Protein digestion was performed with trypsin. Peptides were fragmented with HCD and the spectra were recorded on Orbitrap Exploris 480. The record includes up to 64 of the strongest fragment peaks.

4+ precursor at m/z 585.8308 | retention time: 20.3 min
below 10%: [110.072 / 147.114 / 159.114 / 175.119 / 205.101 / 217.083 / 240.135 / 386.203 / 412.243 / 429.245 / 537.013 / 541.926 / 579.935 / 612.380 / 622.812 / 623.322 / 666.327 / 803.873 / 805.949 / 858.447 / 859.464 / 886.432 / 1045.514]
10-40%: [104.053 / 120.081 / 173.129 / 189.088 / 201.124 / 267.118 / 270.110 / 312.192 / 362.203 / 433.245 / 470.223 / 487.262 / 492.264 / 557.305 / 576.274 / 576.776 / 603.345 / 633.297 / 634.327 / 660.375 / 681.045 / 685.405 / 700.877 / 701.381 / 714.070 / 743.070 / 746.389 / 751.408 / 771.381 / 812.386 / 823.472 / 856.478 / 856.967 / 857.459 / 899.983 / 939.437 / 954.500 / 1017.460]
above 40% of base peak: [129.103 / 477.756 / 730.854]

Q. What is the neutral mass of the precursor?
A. Taking the proton mass 1.00728 off the m/z and then multiplying by 4 gives 2339.294 Da.

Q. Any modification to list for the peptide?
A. No.

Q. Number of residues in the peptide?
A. Length: 25 residues.

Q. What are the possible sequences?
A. LSVGGKSPLTGGIKEANAGGIASQK (very strong, 99%)

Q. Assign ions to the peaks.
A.
mz,ion
129.10,y1-18
147.11,y1
173.13,a2
201.12,b2
312.19,int. PLT
362.20,y3
433.25,y4
603.35,y6
660.38,y7
681.05,y22(3+)
700.88,y15(2+)
701.38,y15(2+) isotope
714.07,y23(3+)
743.07,y24(3+)
751.41,y16(2+)
856.48,y18(2+)
899.98,y19(2+)
1045.51,y11

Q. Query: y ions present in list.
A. y1, y3, y4, y6, y7, y11, y15, y16, y18, y19, y22, y23 and y24.

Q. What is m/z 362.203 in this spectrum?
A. m/z 362.203 is due to y3, that is, the last 3 residues (SQK), charge 1+.

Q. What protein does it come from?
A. Aldehyde:ferredoxin oxidoreductase (SAMN02745219_01163, A0A1M6EA57, Desulfofundulus thermosubterraneus), residues 72 to 96.

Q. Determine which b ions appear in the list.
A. b2.